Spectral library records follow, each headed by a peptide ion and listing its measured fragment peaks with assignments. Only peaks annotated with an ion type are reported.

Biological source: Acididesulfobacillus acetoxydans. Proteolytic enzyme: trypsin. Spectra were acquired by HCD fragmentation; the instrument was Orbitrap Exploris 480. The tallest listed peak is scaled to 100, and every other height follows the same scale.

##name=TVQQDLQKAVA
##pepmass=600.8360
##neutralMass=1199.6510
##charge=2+
# m/z	rel. int. [%]	annotation
101.071	38	Imm-Q
171.114	9	y2-H2O
173.129	100	a2
189.124	18	y2
201.125	42	b2
329.184	13	b3
357.182	8	internal-QDL
370.250	6	y4-H2O
388.257	18	y4
457.245	7	b4
471.261	14	b8(2+)
491.774	21	y9-H2O(2+)
506.779	7	b9(2+)
516.320	7	y5
556.313	7	b10(2+)
572.270	7	b5
591.835	9	prec-H2O(2+)
592.333	10	prec-NH3(2+)
629.405	10	y6
667.343	13	b6-H2O
685.363	10	b6
744.435	10	y7
795.407	29	b7-H2O
796.397	14	b7-NH3
813.420	27	b7
855.469	6	y8-NH3
872.489	8	y8
941.515	7	b8
983.530	10	y9-NH3
994.546	5	b9-H2O
995.539	8	b9-NH3
1000.544	12	y9
1012.548	36	b9
Confidence: very high, 99%

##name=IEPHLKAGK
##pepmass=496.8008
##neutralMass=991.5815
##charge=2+
# m/z	rel. int. [%]	annotation
102.056	6	Imm-E
110.072	4	Imm-H
129.103	33	y1-H2O
130.087	14	y1-NH3
147.114	32	y1
215.140	40	a2
243.136	20	b2
275.173	4	y3
327.210	20	y6(2+)
348.204	3	internal-PHL
375.737	100	y7(2+)
403.270	6	y4
431.254	19	y8-H2O(2+)
440.259	4	y8(2+)
516.352	17	y5
604.358	5	internal-PHLKAG
653.416	11	y6
750.467	63	y7
Confidence: very high, 99%

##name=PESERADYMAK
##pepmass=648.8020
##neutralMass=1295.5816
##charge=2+
# m/z	rel. int. [%]	annotation
101.108	5	Imm-K
102.056	11	Imm-E
104.053	32	Imm-M
129.103	95	y1-H2O
130.087	58	y1-NH3
136.077	16	Imm-Y
147.114	91	y1
199.109	29	a2
200.140	20	y2-H2O
218.151	82	y2
227.104	26	b2
349.193	17	y3
393.177	25	b7(2+)
474.709	42	b8(2+)
502.230	19	internal-ESER
512.256	40	y4
535.752	19	y9(2+)
540.230	11	b9(2+)
575.745	5	b10(2+)
576.249	7	b10(2+) M+1
599.285	7	b5
600.278	11	y10(2+)
639.798	9	prec-H2O(2+)
640.290	22	prec-NH3(2+)
767.335	5	b7-H2O
785.345	100	b7
948.411	70	b8
1051.458	36	a9
1070.502	27	y9
1079.452	72	b9
1122.492	36	a10
1150.491	59	b10
1199.547	19	y10
Confidence: very high, 99%

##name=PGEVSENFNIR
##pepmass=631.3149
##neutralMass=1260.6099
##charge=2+
# m/z	rel. int. [%]	annotation
102.055	4	Imm-E
120.082	2	Imm-F
127.087	8	a2
155.082	32	b2
175.120	16	y1
187.072	3	internal-GE
201.124	3	internal-EV-CO
226.084	1	internal-EN-H2O
229.119	2	internal-EV
244.094	1	internal-EN
256.131	7	a3
284.126	60	b3
286.141	4	internal-GEV
288.203	2	y2
355.200	15	a4
383.195	17	b4
385.220	2	y3-NH3
402.248	5	y3
452.216	1	b5-H2O
470.227	3	b5
549.318	7	y4
599.266	2	b6
622.307	7	prec-H2O(2+)
646.332	1	y5-NH3
663.361	20	y5
696.288	1	b7-NH3
713.316	1	b7
774.394	2	y6-H2O
792.404	20	y6
879.436	100	y7
960.491	1	y8-H2O
974.432	1	b9
978.505	41	y8
1089.546	3	y9-H2O
1090.528	2	y9-NH3
1107.549	22	y9
1146.566	4	y10-H2O
1147.554	3	y10-NH3
1164.572	59	y10
Confidence: very high, 99%

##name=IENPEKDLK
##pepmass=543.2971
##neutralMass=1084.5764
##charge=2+
# m/z	rel. int. [%]	annotation
102.055	13	Imm-E
129.103	100	y1-H2O
130.087	18	y1-NH3
147.114	40	y1
215.140	16	a2
242.186	9	y2-H2O
243.136	16	b2
260.198	26	y2
357.178	5	b3
375.225	53	y3
422.237	7	y7(2+)
469.243	4	internal-NPEK
470.229	6	internal-PEKD
477.752	5	y8-H2O(2+)
478.243	11	y8-NH3(2+)
486.756	6	y8(2+)
583.314	5	internal-PEKDL
729.419	24	y6
843.464	21	y7
955.479	6	y8-NH3
972.505	18	y8
Confidence: very high, 99%